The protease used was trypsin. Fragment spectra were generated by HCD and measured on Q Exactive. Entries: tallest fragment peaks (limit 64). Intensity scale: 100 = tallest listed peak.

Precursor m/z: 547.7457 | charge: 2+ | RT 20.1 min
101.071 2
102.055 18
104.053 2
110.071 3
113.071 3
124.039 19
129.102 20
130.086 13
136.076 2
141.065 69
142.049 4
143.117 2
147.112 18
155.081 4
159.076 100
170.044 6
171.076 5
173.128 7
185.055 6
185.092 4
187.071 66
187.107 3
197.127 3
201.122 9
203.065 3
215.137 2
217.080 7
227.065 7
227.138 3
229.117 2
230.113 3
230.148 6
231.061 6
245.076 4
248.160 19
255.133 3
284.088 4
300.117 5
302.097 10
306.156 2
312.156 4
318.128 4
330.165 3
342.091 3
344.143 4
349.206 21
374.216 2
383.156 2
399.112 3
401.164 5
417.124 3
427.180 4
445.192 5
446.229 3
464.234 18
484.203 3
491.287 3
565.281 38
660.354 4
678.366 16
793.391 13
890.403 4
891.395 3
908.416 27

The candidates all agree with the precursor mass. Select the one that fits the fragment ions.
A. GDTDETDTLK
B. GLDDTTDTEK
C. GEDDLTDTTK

It's C: GEDDLTDTTK.

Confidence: high
Annotation: 159.08 a2, 187.07 b2, 565.28 y5, 908.42 y8, 349.21 y3, 129.10 y1-H2O, 248.16 y2, 147.11 y1, 102.06 immonium E, 464.23 y4, 678.37 y6, 793.39 y7, 130.09 y1-NH3, 302.10 b3, 201.12 int. DL-CO, 227.07 int. ED-H2O, 217.08 int. TD, 231.06 int. DD, 230.15 y2-H2O, 445.19 int. DDLT, 300.12 int. TDT-H2O, 245.08 int. ED, 318.13 int. TDT, 312.16 int. DLT-H2O, 890.40 y8-H2O, 660.35 y6-H2O, 284.09 b3-H2O, 344.14 int. DDL, 203.07 int. DD-CO, 399.11 b4-H2O, 197.13 int. LT-H2O, 330.17 int. DLT, 891.40 y8-NH3, 417.12 b4, 215.14 int. LT, 229.12 int. DL